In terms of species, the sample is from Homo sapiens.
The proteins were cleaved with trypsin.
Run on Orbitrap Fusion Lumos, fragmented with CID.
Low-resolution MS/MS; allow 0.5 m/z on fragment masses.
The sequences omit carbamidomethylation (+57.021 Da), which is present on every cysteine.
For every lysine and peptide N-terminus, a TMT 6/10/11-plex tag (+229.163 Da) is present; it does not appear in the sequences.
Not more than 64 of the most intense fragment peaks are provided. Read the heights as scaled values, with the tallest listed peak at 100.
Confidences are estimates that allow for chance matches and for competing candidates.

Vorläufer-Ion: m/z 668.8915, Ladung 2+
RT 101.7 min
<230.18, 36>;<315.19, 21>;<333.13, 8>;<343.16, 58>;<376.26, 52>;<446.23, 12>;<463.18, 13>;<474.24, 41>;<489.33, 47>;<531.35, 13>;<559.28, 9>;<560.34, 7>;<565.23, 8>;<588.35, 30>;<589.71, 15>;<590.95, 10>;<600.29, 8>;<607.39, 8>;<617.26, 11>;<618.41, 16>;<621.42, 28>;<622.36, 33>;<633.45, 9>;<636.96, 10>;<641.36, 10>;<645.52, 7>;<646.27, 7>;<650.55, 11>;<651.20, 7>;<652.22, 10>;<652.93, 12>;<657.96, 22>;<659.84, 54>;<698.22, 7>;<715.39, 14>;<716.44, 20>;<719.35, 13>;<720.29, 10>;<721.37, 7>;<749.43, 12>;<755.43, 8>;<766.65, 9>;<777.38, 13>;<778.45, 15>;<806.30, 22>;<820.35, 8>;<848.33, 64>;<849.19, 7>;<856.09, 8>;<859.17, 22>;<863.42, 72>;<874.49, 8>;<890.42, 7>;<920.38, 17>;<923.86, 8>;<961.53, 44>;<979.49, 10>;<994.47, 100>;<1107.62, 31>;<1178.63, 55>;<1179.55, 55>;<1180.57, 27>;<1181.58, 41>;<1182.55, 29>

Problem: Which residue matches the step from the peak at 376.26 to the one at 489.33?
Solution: The spacing of 113.07 matches leucine or isoleucine (L/I), whose residue mass is 113.08.

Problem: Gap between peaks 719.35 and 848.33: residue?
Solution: The difference is 128.98, which corresponds to glutamate (E), residue mass 129.04.

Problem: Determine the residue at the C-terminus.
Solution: K (lysine).

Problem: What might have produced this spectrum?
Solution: LMGGMEIK (confidence 99%)

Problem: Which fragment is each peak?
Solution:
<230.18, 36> [none];<315.19, 21> [a1];<333.13, 8> [none];<343.16, 58> [b1];<376.26, 52> [y1];<446.23, 12> [a2];<463.18, 13> [none];<474.24, 41> [b2];<489.33, 47> [y2];<531.35, 13> [b3];<559.28, 9> [none];<560.34, 7> [none];<565.23, 8> [none];<588.35, 30> [b4];<589.71, 15> [none];<590.95, 10> [none];<600.29, 8> [y3-18];<607.39, 8> [none];<617.26, 11> [none];<618.41, 16> [y3];<621.42, 28> [none];<622.36, 33> [none];<633.45, 9> [none];<636.96, 10> [none];<641.36, 10> [none];<645.52, 7> [none];<646.27, 7> [none];<650.55, 11> [none];<651.20, 7> [none];<652.22, 10> [none];<652.93, 12> [none];<657.96, 22> [none];<659.84, 54> [parent-18^2];<698.22, 7> [none];<715.39, 14> [none];<716.44, 20> [none];<719.35, 13> [b5];<720.29, 10> [none];<721.37, 7> [none];<749.43, 12> [y4];<755.43, 8> [none];<766.65, 9> [none];<777.38, 13> [none];<778.45, 15> [none];<806.30, 22> [y5];<820.35, 8> [a6];<848.33, 64> [b6];<849.19, 7> [b6 iso1];<856.09, 8> [none];<859.17, 22> [none];<863.42, 72> [y6];<874.49, 8> [none];<890.42, 7> [none];<920.38, 17> [none];<923.86, 8> [none];<961.53, 44> [b7];<979.49, 10> [none];<994.47, 100> [y7];<1107.62, 31> [none];<1178.63, 55> [none];<1179.55, 55> [none];<1180.57, 27> [none];<1181.58, 41> [none];<1182.55, 29> [none]

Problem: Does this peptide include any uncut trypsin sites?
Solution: Missed cleavages: none.